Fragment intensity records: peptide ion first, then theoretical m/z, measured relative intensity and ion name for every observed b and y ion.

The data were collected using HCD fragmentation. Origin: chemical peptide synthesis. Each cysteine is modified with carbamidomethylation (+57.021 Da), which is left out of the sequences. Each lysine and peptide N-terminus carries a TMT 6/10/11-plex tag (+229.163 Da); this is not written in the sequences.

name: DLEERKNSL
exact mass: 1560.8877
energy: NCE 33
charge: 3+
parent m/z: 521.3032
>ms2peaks
m/z = 132.102 | y = 10 | ann = y1
m/z = 219.134 | y = 30 | ann = y2
m/z = 345.197 | y = 130 | ann = b1
m/z = 423.772 | y = 120 | ann = y5 2+
m/z = 436.737 | y = 40 | ann = b5 2+
m/z = 458.281 | y = 80 | ann = b2
m/z = 488.293 | y = 999 | ann = y6 2+
m/z = 552.814 | y = 40 | ann = y7 2+
m/z = 587.324 | y = 450 | ann = b3
m/z = 609.356 | y = 190 | ann = y8 2+
m/z = 690.435 | y = 30 | ann = y4
m/z = 716.366 | y = 60 | ann = b4

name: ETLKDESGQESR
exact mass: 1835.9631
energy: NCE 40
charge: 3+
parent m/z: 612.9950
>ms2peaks
m/z = 175.119 | y = 779 | ann = y1
m/z = 262.151 | y = 999 | ann = y2
m/z = 359.213 | y = 420 | ann = b1
m/z = 391.194 | y = 60 | ann = y3
m/z = 460.260 | y = 320 | ann = b2
m/z = 465.805 | y = 210 | ann = b4 2+
m/z = 519.252 | y = 30 | ann = y4
m/z = 523.318 | y = 809 | ann = b5 2+
m/z = 573.345 | y = 210 | ann = b3
m/z = 576.274 | y = 160 | ann = y5
m/z = 587.840 | y = 430 | ann = b6 2+
m/z = 631.356 | y = 220 | ann = b7 2+
m/z = 632.820 | y = 70 | ann = y9 2+
m/z = 659.866 | y = 360 | ann = b8 2+
m/z = 663.306 | y = 440 | ann = y6
m/z = 689.362 | y = 130 | ann = y10 2+
m/z = 723.896 | y = 420 | ann = b9 2+
m/z = 739.886 | y = 270 | ann = y11 2+
m/z = 788.417 | y = 260 | ann = b10 2+
m/z = 792.348 | y = 749 | ann = y7
m/z = 907.375 | y = 180 | ann = y8
m/z = 1264.633 | y = 60 | ann = y9

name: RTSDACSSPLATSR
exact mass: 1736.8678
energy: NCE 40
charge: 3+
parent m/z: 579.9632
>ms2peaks
m/z = 175.119 | y = 260 | ann = y1
m/z = 193.639 | y = 40 | ann = b1 2+
m/z = 244.163 | y = 20 | ann = b2 2+
m/z = 262.151 | y = 70 | ann = y2
m/z = 287.679 | y = 40 | ann = b3 2+
m/z = 322.690 | y = 150 | ann = y6 2+
m/z = 345.193 | y = 999 | ann = b4 2+
m/z = 363.199 | y = 100 | ann = y3
m/z = 366.206 | y = 20 | ann = y7 2+
m/z = 380.711 | y = 80 | ann = b5 2+
m/z = 386.271 | y = 20 | ann = b1
m/z = 434.236 | y = 400 | ann = y4
m/z = 460.727 | y = 240 | ann = b6 2+
m/z = 489.737 | y = 20 | ann = y9 2+
m/z = 504.243 | y = 190 | ann = b7 2+
m/z = 525.256 | y = 30 | ann = y10 2+
m/z = 547.320 | y = 310 | ann = y5
m/z = 547.759 | y = 330 | ann = b8 2+
m/z = 596.285 | y = 70 | ann = b9 2+
m/z = 644.373 | y = 799 | ann = y6
m/z = 652.827 | y = 150 | ann = b10 2+
m/z = 688.346 | y = 70 | ann = b11 2+
m/z = 689.378 | y = 190 | ann = b4
m/z = 731.405 | y = 230 | ann = y7
m/z = 760.415 | y = 70 | ann = b5
m/z = 782.385 | y = 30 | ann = b13 2+
m/z = 818.437 | y = 270 | ann = y8
m/z = 920.446 | y = 30 | ann = b6
m/z = 978.467 | y = 90 | ann = y9
m/z = 1007.478 | y = 40 | ann = b7
m/z = 1049.504 | y = 250 | ann = y10
m/z = 1094.510 | y = 70 | ann = b8
m/z = 1164.531 | y = 10 | ann = y11
m/z = 1251.563 | y = 20 | ann = y12
m/z = 1352.611 | y = 10 | ann = y13

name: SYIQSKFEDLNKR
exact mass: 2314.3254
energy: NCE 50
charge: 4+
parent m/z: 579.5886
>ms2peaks
m/z = 175.119 | y = 679 | ann = y1
m/z = 266.692 | y = 50 | ann = y2 2+
m/z = 317.202 | y = 849 | ann = b1
m/z = 323.714 | y = 20 | ann = y3 2+
m/z = 380.256 | y = 569 | ann = y4 2+
m/z = 437.769 | y = 60 | ann = y5 2+
m/z = 480.266 | y = 999 | ann = b2
m/z = 502.290 | y = 10 | ann = y6 2+
m/z = 532.377 | y = 30 | ann = y2
m/z = 575.825 | y = 20 | ann = y7 2+
m/z = 583.353 | y = 70 | ann = b6 2+
m/z = 593.350 | y = 360 | ann = b3
m/z = 646.420 | y = 30 | ann = y3
m/z = 721.408 | y = 230 | ann = b4
m/z = 759.504 | y = 120 | ann = y4
m/z = 778.922 | y = 30 | ann = b9 2+
m/z = 808.440 | y = 70 | ann = b5
m/z = 874.531 | y = 50 | ann = y5
m/z = 1003.573 | y = 30 | ann = y6
m/z = 1150.642 | y = 20 | ann = y7